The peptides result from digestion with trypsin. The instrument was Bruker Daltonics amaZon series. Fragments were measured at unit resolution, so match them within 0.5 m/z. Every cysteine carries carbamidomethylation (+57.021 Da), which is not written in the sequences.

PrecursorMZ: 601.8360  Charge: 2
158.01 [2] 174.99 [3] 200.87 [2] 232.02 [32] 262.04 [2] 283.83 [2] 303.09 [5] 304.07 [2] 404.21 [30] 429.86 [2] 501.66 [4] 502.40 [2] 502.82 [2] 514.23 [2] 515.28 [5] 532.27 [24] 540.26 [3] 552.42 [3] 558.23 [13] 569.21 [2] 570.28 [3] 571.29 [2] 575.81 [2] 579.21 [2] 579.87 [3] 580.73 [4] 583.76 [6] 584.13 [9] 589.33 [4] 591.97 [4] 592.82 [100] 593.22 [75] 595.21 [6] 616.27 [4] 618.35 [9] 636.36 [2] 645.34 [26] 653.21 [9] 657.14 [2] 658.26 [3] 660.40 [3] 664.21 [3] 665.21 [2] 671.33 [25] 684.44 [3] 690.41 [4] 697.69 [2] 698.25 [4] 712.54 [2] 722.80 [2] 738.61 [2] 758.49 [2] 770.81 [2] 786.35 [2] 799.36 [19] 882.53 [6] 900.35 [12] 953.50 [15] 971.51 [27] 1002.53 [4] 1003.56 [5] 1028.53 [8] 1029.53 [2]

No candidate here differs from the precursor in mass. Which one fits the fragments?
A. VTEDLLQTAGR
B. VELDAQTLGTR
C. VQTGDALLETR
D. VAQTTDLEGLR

Best fit: A
Ion types: b and y; matched: 17 for A, 3 for B, 4 for C and 5 for D.

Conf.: near certain
Assigned peaks: 592.82: precursor-H2O^2+, 232.02: y2, 404.21: y4, 971.51: b9, 645.34: y6, 671.33: b6, 532.27: y5, 799.36: b7, 953.50: b9-H2O, 558.23: b5, 900.35: b8, 653.21: b6-H2O, 1028.53: b10, 515.28: y5-NH3, 303.09: y3, 1002.53: y9, 174.99: y1, 540.26: b5-H2O, 758.49: y7, 1029.53: b10 13C, 514.23: y5-H2O